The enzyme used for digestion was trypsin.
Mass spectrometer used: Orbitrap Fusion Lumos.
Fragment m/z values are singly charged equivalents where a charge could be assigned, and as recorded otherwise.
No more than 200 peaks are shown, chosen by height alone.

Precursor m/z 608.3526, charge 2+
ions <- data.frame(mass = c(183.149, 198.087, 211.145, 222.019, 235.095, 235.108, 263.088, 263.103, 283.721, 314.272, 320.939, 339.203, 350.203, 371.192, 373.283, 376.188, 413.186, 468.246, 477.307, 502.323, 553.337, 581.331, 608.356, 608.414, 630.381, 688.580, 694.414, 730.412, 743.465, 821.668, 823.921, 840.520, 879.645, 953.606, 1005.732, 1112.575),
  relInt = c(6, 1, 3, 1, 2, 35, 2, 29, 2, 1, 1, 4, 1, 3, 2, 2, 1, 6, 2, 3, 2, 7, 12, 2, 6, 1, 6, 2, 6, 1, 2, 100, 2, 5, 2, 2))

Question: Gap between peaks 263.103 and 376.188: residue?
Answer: Between the peaks lies a gap of 113.085, matching leucine or isoleucine (L/I), for which the residue mass is 113.084.

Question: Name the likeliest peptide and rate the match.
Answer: DFIPLQELLK
P(correct): 0.99

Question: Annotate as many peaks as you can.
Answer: y7 840.520 | a2 235.108 | b2 263.103 | precursor++ 608.356 | int PLQEL 581.331 | y5 630.381 | int PLQELL 694.414 | y6 743.465 | int PLQE 468.246 | int IP-CO 183.149 | y8 953.606 | int PLQ 339.203 | int LQE 371.192 | y4 502.323 | int IP 211.145 | y8++ 477.307 | b3 376.188 | y3 373.283